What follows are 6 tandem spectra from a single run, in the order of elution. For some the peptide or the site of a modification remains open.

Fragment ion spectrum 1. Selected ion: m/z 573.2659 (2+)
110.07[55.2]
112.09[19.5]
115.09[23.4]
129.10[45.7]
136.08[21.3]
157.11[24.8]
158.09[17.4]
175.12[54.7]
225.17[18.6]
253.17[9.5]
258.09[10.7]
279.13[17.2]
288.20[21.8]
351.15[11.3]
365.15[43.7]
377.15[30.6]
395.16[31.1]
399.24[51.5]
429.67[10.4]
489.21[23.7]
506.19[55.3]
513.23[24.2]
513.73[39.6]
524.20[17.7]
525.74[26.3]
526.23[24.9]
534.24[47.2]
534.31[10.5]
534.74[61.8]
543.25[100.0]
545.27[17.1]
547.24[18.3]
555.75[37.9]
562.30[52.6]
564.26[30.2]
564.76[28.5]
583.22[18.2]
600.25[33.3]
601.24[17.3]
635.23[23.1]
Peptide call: RLYEEEIR, carrying a calcium ion in place of two protons (+37.947 Da) at an undetermined site [high]
Precursor neutral mass: 1144.517 Da
Labelled peaks: y1 at 175.12, y2 at 288.20, b4 at 562.30, b5^2 at 365.15, b6^2 at 429.67, y1-H2O at 157.11, y1-NH3 at 158.09, y3-H2O at 399.24, b2-NH3 at 253.17, b4-NH3 at 545.27, prec-H2O^2 at 564.26, prec-NH3^2 at 564.76, Imm-R-NH3 at 112.09, Imm-Y at 136.08

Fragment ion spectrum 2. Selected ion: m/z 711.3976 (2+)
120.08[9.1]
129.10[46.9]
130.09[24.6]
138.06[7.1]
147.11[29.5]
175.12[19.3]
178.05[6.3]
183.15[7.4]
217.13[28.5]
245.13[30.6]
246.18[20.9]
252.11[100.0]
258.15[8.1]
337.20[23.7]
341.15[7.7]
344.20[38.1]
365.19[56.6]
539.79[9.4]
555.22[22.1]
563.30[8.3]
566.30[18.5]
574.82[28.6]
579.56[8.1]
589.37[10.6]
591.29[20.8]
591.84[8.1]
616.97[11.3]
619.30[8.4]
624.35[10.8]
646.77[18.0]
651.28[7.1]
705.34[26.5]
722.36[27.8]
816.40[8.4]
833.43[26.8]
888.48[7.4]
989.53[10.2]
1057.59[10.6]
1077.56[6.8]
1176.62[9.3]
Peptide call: GH(cam)LPENKPFVVK [low]; else (cam)-GHLPENKPFVVK [very low]
Precursor neutral mass: 1420.781 Da
Labelled peaks (first sequence): y1 at 147.11, y2 at 246.18, y5 at 589.37, y9 at 1057.59, b2 at 252.11, b3 at 365.19, b5 at 591.29, b6 at 705.34, b7 at 833.43, b9 at 1077.56, b10 at 1176.62, y1-H2O at 129.10, y1-NH3 at 130.09, b7-NH3 at 816.40, a3 at 337.20, int PF-CO at 217.13, int PF at 245.13, int PEN at 341.15, int PFV at 344.20, Imm-F at 120.08

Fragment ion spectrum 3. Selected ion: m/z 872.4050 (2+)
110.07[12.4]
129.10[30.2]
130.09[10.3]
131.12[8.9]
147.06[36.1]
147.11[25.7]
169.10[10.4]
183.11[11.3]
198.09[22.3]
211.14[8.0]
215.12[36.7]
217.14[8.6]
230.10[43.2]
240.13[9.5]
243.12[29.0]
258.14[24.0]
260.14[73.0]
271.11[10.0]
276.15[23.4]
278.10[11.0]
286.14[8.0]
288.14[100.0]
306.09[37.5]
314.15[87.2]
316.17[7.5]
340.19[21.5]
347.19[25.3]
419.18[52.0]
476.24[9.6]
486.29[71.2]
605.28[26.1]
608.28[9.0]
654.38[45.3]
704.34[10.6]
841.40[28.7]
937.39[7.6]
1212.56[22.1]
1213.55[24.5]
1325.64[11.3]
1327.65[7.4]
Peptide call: IC(pam)MLGDAQHVEEAEK [moderate]
Precursor neutral mass: 1742.795 Da
Labelled peaks: y1 at 147.11, y2 at 276.15, y3 at 347.19, y4 at 476.24, y5 at 605.28, y6 at 704.34, y7 at 841.40, y11 at 1212.56, y12 at 1325.64, b2 at 288.14, b3 at 419.18, y1-H2O at 129.10, y1-NH3 at 130.09, y2-H2O at 258.14, a2 at 260.14, int C(pam)M-CO at 278.10, int LGD at 286.14, int C(pam)M at 306.09, Imm-H at 110.07

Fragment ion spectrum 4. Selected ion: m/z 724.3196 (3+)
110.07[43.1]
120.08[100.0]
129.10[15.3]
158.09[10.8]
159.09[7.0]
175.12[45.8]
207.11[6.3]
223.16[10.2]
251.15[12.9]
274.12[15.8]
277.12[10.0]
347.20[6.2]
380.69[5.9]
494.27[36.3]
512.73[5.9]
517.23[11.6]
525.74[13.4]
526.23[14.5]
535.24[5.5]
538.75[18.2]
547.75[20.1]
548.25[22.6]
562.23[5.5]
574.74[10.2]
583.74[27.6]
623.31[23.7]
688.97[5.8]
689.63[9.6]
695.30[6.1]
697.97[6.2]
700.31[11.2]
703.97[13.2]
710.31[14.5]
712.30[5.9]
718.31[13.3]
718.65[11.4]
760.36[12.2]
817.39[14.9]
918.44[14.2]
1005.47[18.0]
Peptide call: GSFETIHIQDSTGHEFATR plus a calcium ion in place of two protons (+37.947 Da), site not determined [high]
Precursor neutral mass: 2169.937 Da
Labelled peaks: y1 at 175.12, y3 at 347.20, y4 at 494.27, y5 at 623.31, y6 at 760.36, y6^2 at 380.69, y7 at 817.39, y8 at 918.44, y9 at 1005.47, b9^2 at 526.23, b10^2 at 583.74, y1-NH3 at 158.09, b3-H2O at 274.12, b9-H2O^2 at 517.23, b10-H2O^2 at 574.74, prec-H2O^3 at 718.31, prec-NH3^3 at 718.65, int IH-CO at 223.16, int IH at 251.15, int EF at 277.12, Imm-H at 110.07, Imm-F at 120.08

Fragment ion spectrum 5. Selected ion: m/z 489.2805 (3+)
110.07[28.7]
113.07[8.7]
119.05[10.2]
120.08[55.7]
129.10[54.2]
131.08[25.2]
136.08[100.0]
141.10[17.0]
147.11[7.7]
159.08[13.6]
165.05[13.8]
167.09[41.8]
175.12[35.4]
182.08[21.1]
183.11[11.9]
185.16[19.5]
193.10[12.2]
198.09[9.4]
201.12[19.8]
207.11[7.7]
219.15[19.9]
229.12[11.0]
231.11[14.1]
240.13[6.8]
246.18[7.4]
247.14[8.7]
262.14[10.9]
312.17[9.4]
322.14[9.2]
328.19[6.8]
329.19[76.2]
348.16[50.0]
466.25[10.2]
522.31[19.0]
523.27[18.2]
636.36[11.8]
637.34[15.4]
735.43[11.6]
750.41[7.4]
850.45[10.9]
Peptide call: KQFVIDVLH(cam)PGR [moderate]
Precursor neutral mass: 1464.820 Da
Labelled peaks: y1 at 175.12, y3 at 329.19, y4 at 523.27, y4^2 at 262.14, y5 at 636.36, y6 at 735.43, y7 at 850.45, y3-NH3 at 312.17, b2-NH3 at 240.13, int VID at 328.19, Imm-H at 110.07, Imm-F at 120.08

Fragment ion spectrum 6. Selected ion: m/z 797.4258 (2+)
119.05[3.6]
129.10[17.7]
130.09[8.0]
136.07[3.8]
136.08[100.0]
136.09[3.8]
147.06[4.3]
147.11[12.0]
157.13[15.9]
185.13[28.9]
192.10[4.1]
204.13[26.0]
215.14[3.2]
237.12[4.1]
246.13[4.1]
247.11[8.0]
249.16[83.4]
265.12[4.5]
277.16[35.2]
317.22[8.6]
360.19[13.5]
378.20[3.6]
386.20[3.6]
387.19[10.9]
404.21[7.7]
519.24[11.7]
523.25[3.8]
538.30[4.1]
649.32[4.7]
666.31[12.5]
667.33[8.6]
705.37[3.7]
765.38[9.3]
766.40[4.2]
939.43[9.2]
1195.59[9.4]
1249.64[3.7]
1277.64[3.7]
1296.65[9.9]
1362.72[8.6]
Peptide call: IALTDNSIVEQALGK with a sodium ion in place of a proton (+21.982 Da); the site is not settled [high]
Organism: Arabidopsis thaliana
Precursor neutral mass: 1592.837 Da
Labelled peaks: y1 at 147.11, y2 at 204.13, y3 at 317.22, y7 at 766.40, y11 at 1195.59, y12 at 1296.65, y13^2 at 705.37, b2 at 185.13, b12 at 1277.64, y1-H2O at 129.10, y1-NH3 at 130.09, y6-H2O at 649.32, a2 at 157.13, a12 at 1249.64

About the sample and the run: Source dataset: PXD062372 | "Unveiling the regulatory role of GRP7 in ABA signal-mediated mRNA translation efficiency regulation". Sampled organism(s): Arabidopsis thaliana. Conditions of this sample: material: seedlings, 3 days old; strain: Col-0; genotype: pACTIN2::FLAG-eL18y transgenic; extract: anti-FLAG immunoprecipitate; method: in-gel digest, nanoLC-MS/MS Q Exactive. Proteolysis: trypsin. Ion dissociation was performed by HCD.